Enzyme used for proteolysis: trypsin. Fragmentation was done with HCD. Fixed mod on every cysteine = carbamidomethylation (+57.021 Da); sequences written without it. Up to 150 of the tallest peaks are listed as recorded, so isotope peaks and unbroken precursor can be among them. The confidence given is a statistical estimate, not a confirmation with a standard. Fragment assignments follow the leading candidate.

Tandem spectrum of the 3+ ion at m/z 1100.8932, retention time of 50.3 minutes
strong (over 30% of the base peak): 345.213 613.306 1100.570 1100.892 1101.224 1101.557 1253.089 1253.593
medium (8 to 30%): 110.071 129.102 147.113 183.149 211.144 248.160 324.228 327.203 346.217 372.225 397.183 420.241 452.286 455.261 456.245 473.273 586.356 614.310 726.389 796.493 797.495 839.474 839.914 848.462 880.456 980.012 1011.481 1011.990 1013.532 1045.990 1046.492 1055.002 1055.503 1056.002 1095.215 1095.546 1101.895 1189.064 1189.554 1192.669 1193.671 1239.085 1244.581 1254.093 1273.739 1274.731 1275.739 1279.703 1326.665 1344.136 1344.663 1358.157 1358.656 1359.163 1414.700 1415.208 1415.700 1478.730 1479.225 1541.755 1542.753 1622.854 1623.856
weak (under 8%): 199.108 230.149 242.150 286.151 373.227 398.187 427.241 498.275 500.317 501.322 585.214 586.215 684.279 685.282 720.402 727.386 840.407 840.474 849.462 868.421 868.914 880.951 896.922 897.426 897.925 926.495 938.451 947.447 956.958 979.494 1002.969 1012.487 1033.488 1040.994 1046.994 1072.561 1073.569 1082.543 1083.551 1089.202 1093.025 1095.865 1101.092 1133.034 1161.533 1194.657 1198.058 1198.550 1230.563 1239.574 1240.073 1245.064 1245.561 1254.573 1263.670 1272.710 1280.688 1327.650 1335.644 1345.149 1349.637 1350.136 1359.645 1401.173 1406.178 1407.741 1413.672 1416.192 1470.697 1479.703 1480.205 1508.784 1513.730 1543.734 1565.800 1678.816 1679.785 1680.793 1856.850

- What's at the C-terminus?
  Lysine [K].

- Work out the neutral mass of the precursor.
  Taking the proton mass 1.00728 off the m/z and then multiplying by 3 gives 3299.658 Da.

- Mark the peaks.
  * 110.07 = H immonium
* 129.10 = y1-H2O
* 147.11 = y1
* 183.15 = int(PL-CO)
* 199.11 = int(PT)
* 211.14 = int(PL)
* 230.15 = y2-H2O
* 242.15 = int(LQ)
* 248.16 = y2
* 324.23 = int(PLL)
* 327.20 = y3-H2O
* 345.21 = y3
* 346.22 = y3 iso1
* 397.18 = int(PGGGQ)
* 398.19 = int(PGGGQ) iso1
* 420.24 = b9++
* 427.24 = b5
* 452.29 = int(QPLL)
* 455.26 = y4-H2O
* 456.25 = y4-NH3
* 473.27 = y4
* 498.28 = b6
* 586.36 = y5
* 613.31 = b7
* 614.31 = b7 iso1
* 726.39 = b8
* 796.49 = y7
* 797.50 = y7 iso1
* 839.47 = b9
* 839.91 = b17++
* 840.47 = b9 iso1
* 868.42 = b18++
* 880.46 = y18++
* 880.95 = y18++ iso1
* 938.45 = b20-H2O++
* 947.45 = b20++
* 979.49 = y20-NH3++
* 1002.97 = b21-NH3++
* 1011.48 = b21++
* 1011.99 = b21++ iso1
* 1012.49 = b21++ iso2
* 1013.53 = b11
* 1045.99 = b22-H2O++
* 1046.49 = b22-H2O++ iso1
* 1046.99 = b22-H2O++ iso2
* 1055.00 = b22++
* 1055.50 = b22++ iso1
* 1056.00 = b22++ iso2
* 1083.55 = b12-NH3
* 1095.22 = parent-NH3+++
* 1095.55 = parent-NH3+++ iso1
* 1100.89 = parent+++
* 1101.22 = parent+++ iso1
* 1101.56 = parent+++ iso2
* 1101.90 = parent+++ iso3
* 1189.06 = b26++
* 1192.67 = y12
* 1193.67 = y12 iso1
* 1244.58 = b27-NH3++
* 1253.09 = b27++
* 1253.59 = b27++ iso1
* 1254.09 = b27++ iso2
* 1279.70 = y13
* 1326.67 = b14
* 1349.64 = b29-NH3++
* 1350.14 = b29-NH3++ iso1
* 1358.16 = b29++
* 1358.66 = b29++ iso1
* 1359.16 = b29++ iso2
* 1406.18 = b30-NH3++
* 1414.70 = b30++
* 1415.21 = b30++ iso1
* 1415.70 = b30++ iso2
* 1416.19 = b30++ iso3
* 1478.73 = b31++
* 1479.23 = b31++ iso1
* 1541.76 = b16
* 1542.75 = b16 iso1
* 1622.85 = y17
* 1623.86 = y17 iso1
* 1678.82 = b17

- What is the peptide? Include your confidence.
  - RGAAAADLLSSSPESQHGGTQSPGGGQPLLQPTK (prob. 0.99)

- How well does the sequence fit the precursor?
  theoretical_mz=1100.8904; error=+2.5 ppm.